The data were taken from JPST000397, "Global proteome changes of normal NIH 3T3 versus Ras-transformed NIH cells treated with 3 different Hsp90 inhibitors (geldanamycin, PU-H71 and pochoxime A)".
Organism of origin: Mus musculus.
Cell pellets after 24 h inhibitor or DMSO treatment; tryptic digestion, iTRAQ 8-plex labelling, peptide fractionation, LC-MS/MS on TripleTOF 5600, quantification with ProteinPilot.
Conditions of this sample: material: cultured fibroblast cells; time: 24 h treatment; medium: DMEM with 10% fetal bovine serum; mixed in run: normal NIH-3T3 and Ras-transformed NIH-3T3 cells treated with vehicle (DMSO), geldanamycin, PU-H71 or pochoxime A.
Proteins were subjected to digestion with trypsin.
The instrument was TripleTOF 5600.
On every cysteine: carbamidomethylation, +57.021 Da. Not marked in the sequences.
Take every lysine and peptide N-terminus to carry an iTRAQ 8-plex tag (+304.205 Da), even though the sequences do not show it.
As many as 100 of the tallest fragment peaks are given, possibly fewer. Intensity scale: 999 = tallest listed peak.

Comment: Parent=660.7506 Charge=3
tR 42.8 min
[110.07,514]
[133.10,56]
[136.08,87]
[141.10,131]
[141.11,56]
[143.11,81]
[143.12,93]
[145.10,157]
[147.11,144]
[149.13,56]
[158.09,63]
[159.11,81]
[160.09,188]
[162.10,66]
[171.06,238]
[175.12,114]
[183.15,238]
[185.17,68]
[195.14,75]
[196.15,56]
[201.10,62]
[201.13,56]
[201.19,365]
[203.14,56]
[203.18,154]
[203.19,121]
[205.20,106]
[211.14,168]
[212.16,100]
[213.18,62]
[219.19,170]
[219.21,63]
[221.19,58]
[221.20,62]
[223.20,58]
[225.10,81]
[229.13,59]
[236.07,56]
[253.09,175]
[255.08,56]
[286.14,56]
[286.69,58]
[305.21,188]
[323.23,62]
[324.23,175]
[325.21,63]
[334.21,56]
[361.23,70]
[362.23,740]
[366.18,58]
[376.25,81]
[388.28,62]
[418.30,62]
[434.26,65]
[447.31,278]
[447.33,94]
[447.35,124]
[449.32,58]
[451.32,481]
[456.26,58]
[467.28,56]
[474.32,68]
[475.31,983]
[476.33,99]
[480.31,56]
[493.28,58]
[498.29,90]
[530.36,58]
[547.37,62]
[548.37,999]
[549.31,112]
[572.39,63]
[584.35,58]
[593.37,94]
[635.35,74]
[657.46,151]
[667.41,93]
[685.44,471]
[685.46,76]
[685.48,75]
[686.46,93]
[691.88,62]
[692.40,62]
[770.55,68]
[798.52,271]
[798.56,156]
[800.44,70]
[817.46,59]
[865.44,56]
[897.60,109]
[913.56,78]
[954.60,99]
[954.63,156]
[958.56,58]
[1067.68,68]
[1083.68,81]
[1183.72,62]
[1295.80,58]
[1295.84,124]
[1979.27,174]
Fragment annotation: imm. H (110.07), whole tag (305.21), int IPI (324.23), b1 (362.23), int LDH (366.18), y1 (451.32), b2 (475.31), y2-H2O (530.36), y2 (548.37), a4 (657.46), b4 (685.46), y4 (800.44), b6 (897.60), y5 (913.56), b7 (954.63), y9 (1295.80), b10 (1295.84)
Putative peptide: GIPILVGLLDHPK
Assignment confidence: firm, 99%
Mods: only the fixed ones | Elemental formula: C79[13C]14H158N22[15N]2O22 | Calculated mass: 1979.2393 Da | Mass error: -4.7 ppm | Intensity explained: 38% | Cleavages seen: 10 of 12 | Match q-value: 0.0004 | Measured neutral mass: 1979.230 Da